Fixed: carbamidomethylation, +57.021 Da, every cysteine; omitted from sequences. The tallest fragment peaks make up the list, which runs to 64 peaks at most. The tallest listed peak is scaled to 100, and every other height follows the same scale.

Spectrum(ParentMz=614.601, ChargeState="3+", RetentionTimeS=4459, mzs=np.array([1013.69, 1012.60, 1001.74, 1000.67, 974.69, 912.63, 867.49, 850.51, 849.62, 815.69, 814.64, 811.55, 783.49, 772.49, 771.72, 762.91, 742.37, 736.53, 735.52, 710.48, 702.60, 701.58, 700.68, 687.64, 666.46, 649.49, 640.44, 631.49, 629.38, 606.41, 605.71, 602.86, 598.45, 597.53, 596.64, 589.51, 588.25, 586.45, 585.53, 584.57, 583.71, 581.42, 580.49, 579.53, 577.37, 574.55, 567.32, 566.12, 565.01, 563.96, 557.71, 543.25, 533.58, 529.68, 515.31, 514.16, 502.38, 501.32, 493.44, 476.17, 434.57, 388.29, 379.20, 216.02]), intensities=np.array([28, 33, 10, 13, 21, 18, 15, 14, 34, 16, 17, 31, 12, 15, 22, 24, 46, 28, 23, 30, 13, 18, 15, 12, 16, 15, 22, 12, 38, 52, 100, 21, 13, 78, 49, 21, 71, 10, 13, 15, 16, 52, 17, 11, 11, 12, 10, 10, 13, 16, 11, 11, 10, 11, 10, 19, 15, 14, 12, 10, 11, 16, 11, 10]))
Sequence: ISVPGMTECPNCGEYK (strong)
Modified residues: only the fixed ones | Bond coverage: 4 of 15 | Species: Staphylococcus aureus | Neutral mass: 1840.781 Da | Order not fixed by the main ion series: I1-V3, P4-M6, T7-E8, P10-K16
Fragment assignments:
| m/z | ion |
|---|---|
| 379.20 | b4-H2O |
| 514.16 | y8++ |
| 567.32 | b6-H2O |
| 629.38 | y10++ |
| 771.72 | y13++ |
| 867.49 | y7 |

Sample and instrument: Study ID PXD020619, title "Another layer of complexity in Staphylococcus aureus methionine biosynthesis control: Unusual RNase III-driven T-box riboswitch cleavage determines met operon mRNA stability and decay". Biological source: Staphylococcus aureus subsp. aureus str. Newman. Enzyme used for proteolysis: trypsin. Fragmentation type: CID. The fragment scans are low resolution (about ±0.5 m/z).